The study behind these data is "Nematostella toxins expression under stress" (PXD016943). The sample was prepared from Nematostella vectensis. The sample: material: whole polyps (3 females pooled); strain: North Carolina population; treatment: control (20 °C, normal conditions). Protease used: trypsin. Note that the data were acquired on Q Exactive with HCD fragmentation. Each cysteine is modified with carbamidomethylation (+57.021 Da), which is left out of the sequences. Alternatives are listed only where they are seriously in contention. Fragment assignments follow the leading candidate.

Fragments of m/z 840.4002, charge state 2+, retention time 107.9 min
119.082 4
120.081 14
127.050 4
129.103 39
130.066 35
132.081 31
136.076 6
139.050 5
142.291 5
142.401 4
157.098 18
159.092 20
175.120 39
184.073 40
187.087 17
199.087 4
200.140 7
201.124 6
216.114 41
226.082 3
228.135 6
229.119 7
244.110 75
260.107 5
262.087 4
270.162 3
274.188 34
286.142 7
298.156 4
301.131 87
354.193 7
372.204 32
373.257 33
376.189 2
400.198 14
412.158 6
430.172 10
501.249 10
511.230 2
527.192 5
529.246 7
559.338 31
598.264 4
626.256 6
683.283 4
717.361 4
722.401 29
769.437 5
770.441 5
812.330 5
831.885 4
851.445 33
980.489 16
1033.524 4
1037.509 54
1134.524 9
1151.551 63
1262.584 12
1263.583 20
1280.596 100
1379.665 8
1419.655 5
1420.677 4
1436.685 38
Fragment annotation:
- y1 +R, 175.120
- y2 +V, 274.188
- y3 +V, 373.257
- y4 +W, 559.338
- y5 +Y, 722.401
- y6 +E, 851.445
- y7 +E, 980.489
- y8 +G, 1037.509
- y9 +N, 1151.551
- y10 +E, 1280.596
- y11 +V, 1379.665
- y12 +G, 1436.685
- b2 +GW, 244.110
- b3 +G, 301.131
- b4 +V, 400.198
- b5 +E, 529.246
- y9-17, 1134.524
- y10-18, 1262.584
- y12-17, 1419.655
- b5-18, 511.230
- b6-17, 626.256
- b7-17, 683.283
- b8-17, 812.330
- a2, 216.114
- a4, 372.204
- a5, 501.249
- parent-17(2+), 831.885
- GV-28 internal, 129.103
- GV internal, 157.098
- VE-28 internal, 201.124
- VE internal, 229.119
- GVE internal, 286.142
- imm Y, 136.076
- imm W, 159.092
Putative peptide: GWGVENGEEYWVVR
Reliability: near certain, 99%
PTMs: none | Molecular formula: C77H106N20O23 | Precursor mass error: +7.1 ppm | Bond coverage: 12 of 13 | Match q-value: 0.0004 | Protein match: cathepsin X (NEMVEDRAFT_v1g117697, A7SGN5) | Protein positions: 196-209